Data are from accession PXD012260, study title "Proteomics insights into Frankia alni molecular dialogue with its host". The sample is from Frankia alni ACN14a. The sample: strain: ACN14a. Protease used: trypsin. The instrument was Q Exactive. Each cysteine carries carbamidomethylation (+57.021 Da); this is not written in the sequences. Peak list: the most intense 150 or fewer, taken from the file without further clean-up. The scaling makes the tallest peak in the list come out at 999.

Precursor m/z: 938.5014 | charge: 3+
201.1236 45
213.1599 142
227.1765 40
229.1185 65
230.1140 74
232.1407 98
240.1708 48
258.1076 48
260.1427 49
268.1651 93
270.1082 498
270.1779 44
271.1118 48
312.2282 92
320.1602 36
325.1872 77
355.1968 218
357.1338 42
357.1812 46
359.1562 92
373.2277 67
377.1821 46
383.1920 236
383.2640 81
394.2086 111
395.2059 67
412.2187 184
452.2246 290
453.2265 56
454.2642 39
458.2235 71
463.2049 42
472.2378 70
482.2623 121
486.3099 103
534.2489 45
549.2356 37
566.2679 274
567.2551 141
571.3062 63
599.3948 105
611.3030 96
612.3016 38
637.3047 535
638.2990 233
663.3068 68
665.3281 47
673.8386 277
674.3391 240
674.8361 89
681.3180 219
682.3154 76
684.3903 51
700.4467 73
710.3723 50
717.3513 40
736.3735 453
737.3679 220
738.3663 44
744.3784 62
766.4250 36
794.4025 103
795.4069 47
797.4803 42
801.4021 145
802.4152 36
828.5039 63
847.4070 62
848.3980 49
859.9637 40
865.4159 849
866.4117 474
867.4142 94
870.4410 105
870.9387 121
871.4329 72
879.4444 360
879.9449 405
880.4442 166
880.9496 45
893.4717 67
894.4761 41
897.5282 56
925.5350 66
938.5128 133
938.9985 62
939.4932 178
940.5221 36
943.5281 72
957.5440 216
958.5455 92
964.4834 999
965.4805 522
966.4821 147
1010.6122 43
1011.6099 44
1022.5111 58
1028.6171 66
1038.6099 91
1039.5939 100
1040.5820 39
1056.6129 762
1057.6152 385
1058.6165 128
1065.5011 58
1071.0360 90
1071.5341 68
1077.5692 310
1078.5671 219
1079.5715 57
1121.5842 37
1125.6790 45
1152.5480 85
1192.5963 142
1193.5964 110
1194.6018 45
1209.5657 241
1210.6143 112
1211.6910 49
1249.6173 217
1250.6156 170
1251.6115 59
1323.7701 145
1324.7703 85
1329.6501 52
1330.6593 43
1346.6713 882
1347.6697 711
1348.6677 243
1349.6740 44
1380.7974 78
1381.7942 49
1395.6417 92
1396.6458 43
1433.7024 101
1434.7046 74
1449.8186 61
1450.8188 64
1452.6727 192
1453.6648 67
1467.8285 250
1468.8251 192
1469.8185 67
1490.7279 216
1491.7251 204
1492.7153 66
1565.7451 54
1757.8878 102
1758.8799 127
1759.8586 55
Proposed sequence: MKLILTQEVPGLGSPGDIVEVANGYGR
Confidence: 0.99
PTMs: none
Elemental formula: C124H205N33O39S
Theoretical neutral mass: 2812.4793 Da
Matched intensity: 78%
Bond coverage: 23 of 26
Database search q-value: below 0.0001
From protein: Large ribosomal subunit protein bL9 (rplI, Q0RAR7)
Residues: 1-27
Taxon: Frankia alni
Neutral mass: 2812.482 Da
Fragment matches: 232.14 y2 +GR; 395.21 y3 +Y; 452.22 y4 +G; 566.27 y5 +N; 637.30 y6 +A; 736.37 y7 +V; 865.42 y8 +E; 964.48 y9 +V; 1077.57 y10 +I; 1192.60 y11 +D; 1249.62 y12 +G; 1346.67 y13 +P; 673.84 y13(2+); 1433.70 y14 +S; 717.35 y14(2+); 1490.73 y15 +G; 802.42 y16(2+) +L; 1757.89 y18 +PG; 879.44 y18(2+); 260.14 b2 +MK; 373.23 b3 +L; 486.31 b4 +I; 599.39 b5 +L; 700.45 b6 +T; 828.50 b7 +Q; 957.54 b8 +E; 1056.61 b9 +V; 1323.77 b12 +PGL; 1380.80 b13 +G; 1467.83 b14 +S; 847.41 y8-H2O; 848.40 y8-NH3; 1329.65 y13-NH3; 665.33 y13-NH3(2+); 870.44 y18-H2O(2+); 940.52 b8-NH3; 1038.61 b9-H2O; 1039.59 b9-NH3; 1449.82 b14-H2O; 859.96 b17-H2O(2+); 1028.62 a9; 201.12 int(EV-CO); 227.18 int(LI); 229.12 int(EV); 230.11 int(TQ); 258.11 int(QE); 268.17 int(PGL); 270.11 int(PGD); 325.19 int(PGLG); 355.20 int(LGSP); 359.16 int(TQE); 383.19 int(EVPG); 412.22 int(PGLGS); 458.22 int(TQEV); 472.24 int(LTQE); 482.26 int(PGDIV); 611.30 int(PGDIVE); 271.11 int(PGD) 13C; 453.23 y4 13C; 612.30 int(PGDIVE) 13C; 674.34 y13(2+) 13C; 674.84 y13(2+) 13C2; 866.41 y8 13C; 867.41 y8 13C2; 870.94 y18-H2O(2+) 13C; 871.43 y18-H2O(2+) 13C2; 879.94 y18(2+) 13C; 880.44 y18(2+) 13C2; 880.95 y18(2+) 13C3; 958.55 b8 13C; 965.48 y9 13C; 966.48 y9 13C2; 1057.62 b9 13C; 1058.62 b9 13C2; 1078.57 y10 13C; 1079.57 y10 13C2; 1193.60 y11 13C; 1194.60 y11 13C2; 1250.62 y12 13C; 1251.61 y12 13C2; 1324.77 b12 13C; 1330.66 y13-NH3 13C; 1347.67 y13 13C; 1348.67 y13 13C2; 1349.67 y13 13C3; 1381.79 b13 13C; 1434.70 y14 13C; 1450.82 b14-H2O 13C; 1468.83 b14 13C; 1469.82 b14 13C2; 1491.73 y15 13C; 1758.88 y18 13C
Further peaks fit a co-eluting peptide: VLVLGWGSTYGPIAAGCR, 2+, precursor 938.99. Ions: 213.16 b2; 312.23 b3; 463.20 y4; 534.25 y5; 744.38 y7; 801.40 y8; 1152.55 y11; 1209.57 y12; 1395.64 y13; 1452.67 y14; 1565.75 y15